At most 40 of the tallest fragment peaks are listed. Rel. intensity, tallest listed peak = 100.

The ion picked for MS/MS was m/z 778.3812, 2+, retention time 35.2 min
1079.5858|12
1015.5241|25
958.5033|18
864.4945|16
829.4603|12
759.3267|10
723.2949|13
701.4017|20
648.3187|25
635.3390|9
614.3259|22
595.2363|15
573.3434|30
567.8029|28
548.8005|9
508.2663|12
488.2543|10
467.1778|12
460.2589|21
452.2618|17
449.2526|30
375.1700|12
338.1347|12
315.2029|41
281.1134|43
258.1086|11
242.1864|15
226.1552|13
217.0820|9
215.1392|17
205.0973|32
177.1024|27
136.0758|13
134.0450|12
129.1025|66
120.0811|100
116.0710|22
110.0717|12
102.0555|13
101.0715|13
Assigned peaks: 315.2029 (y3 +PKA) | 452.2618 (y4 +H) | 864.4945 (y8) | 1079.5858 (y10 +SQ) | 101.0715 (imm(Q)) | 102.0555 (imm(E)) | 110.0717 (imm(H))
Assignment: [+42.0106]-ATDM[+15.9949]SQGELIHPKA (confidence 90%)
Chemical formula: C65H106N18O24S
Monoisotopic mass: 1554.7348 Da
Intensity explained: 15%
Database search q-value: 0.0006
Organism: Mus musculus

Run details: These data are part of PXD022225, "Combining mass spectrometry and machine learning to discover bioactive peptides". Species sampled: Mus musculus. Sample conditions: material: brain; strain: C57BL/KS; genotype: Lepr db/+; health: lean control; time: age 15 weeks. Undigested sample; no protease applied. MS2 fragmentation method: HCD.